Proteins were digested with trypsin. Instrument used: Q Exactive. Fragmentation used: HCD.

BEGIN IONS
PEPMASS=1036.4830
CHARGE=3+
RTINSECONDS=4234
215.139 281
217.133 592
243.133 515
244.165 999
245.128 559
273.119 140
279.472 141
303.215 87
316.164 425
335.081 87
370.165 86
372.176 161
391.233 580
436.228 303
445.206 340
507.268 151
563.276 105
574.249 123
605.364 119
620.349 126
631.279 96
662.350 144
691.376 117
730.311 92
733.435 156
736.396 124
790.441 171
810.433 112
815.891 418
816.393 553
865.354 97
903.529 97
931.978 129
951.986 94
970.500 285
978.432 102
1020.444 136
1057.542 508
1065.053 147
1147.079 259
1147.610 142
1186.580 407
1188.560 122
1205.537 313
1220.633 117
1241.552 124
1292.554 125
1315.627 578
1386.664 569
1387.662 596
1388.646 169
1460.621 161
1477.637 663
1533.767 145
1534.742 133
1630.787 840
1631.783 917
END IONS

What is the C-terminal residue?
Lysine, written K.

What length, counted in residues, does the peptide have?
Number of residues: 27.

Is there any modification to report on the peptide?
Nope.

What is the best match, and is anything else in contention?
{"IEEFKEEDNASGQPFAEESSFMTLFPK": 0.99}

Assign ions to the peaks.
215.139 a2
217.133 int. PF-CO
243.133 b2
244.165 y2
245.128 int. PF
273.119 int. NAS
316.164 int. PFA
372.176 b3
391.233 y3
445.206 int. PFAE
574.249 int. PFAEE
605.364 y5
730.311 b13-H2O++
736.396 y6
815.891 y14++
816.393 y14++ iso1
970.500 y8
1020.444 b8
1057.542 y9
1186.580 y10
1205.537 b10
1292.554 b11
1315.627 y11
1386.664 y12
1387.662 y12 iso1
1460.621 b13-NH3
1477.637 b13
1630.787 y14
1631.783 y14 iso1